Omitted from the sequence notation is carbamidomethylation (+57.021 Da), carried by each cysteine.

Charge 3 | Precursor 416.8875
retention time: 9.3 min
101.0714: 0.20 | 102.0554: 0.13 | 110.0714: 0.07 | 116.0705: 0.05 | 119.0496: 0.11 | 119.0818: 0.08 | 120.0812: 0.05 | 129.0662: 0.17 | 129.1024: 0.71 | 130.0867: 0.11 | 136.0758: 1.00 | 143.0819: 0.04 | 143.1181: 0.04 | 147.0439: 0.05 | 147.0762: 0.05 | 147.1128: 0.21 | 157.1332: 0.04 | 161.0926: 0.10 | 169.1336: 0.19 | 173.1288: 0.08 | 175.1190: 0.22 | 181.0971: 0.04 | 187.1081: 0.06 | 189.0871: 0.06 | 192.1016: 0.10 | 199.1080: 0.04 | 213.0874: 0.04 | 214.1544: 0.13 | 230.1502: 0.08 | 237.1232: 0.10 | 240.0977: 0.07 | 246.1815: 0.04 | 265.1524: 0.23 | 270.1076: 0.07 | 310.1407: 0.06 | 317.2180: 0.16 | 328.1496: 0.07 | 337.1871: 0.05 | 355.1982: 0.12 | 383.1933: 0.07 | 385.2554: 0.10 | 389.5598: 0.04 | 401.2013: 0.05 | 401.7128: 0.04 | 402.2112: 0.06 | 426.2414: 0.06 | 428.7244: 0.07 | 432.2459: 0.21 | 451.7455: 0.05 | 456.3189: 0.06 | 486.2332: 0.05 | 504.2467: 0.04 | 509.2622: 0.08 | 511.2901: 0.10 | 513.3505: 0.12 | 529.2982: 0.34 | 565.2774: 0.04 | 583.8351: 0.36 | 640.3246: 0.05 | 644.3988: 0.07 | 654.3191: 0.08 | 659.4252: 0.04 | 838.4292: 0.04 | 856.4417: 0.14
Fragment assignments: y1 +K at 147.11; y3 +GI at 317.22; y4 +N[Deamidated] at 432.25; y5 +P at 529.30; y5²⁺ at 265.15; y8 +PTE at 856.44; y8²⁺ at 428.72; y1-H2O at 129.10; y1-NH3 at 130.09; y6-H2O at 640.32; y8-H2O at 838.43; a2 at 237.12; internal PN[Deamidated]G at 270.11; internal PTE-H2O at 310.14; internal PTE at 328.15; internal PN[Deamidated]GI at 383.19; imm E at 102.06; imm Y at 136.08
Possible sequences: {"YTKPTEPN[Deamidated]GIK": "99%"}
Formula: C56H89N13O19
Calculated monoisotopic mass: 1247.6398 Da
Intensity explained: 50%
Backbone bonds with an ion: 5 of 10
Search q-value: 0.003
Source protein: UDP-N-acetylglucosamine pyrophosphorylase (QRI1, P43123)
Protein positions: 367-377
Protein's organism: Saccharomyces cerevisiae
Precursor neutral mass: 1247.641 Da

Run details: Sampled organism(s): Saccharomyces cerevisiae. The sample: material: affinity-purified protein complexes from cell lysate; medium: YPD rich medium; time: grown to OD600 1.0; extract: anti-FLAG or IgG bead affinity purification, on-bead trypsin digest. The protease here was trypsin. Spectra were acquired by HCD fragmentation; the instrument was Q Exactive HF.